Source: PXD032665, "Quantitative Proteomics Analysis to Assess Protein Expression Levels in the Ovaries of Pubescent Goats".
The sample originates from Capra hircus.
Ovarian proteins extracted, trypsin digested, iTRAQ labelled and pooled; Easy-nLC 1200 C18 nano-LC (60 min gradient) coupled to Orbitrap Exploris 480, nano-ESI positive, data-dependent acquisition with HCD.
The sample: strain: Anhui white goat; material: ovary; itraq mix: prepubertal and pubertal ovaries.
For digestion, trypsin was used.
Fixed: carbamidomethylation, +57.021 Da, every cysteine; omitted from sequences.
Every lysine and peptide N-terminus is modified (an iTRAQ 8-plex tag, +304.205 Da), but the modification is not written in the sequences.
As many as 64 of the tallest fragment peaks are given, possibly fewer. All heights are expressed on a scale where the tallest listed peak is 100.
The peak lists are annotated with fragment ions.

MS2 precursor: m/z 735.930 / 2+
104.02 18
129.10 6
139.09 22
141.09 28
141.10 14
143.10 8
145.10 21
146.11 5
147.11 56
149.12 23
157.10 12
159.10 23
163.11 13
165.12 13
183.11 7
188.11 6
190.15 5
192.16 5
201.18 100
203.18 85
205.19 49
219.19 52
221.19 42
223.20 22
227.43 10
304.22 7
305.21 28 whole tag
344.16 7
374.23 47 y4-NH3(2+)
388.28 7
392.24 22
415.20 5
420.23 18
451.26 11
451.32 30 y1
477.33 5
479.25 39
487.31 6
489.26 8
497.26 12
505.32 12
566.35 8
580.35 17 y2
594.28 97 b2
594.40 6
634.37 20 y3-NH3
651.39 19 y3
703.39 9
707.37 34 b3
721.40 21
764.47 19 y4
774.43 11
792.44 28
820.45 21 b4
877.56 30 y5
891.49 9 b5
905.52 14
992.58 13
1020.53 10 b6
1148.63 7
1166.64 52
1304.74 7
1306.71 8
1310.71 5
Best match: CEILAEK
Reliability: weak, 55%
Next best: CEIALEK [very weak, 20%]
Precursor neutral mass: 1469.845 Da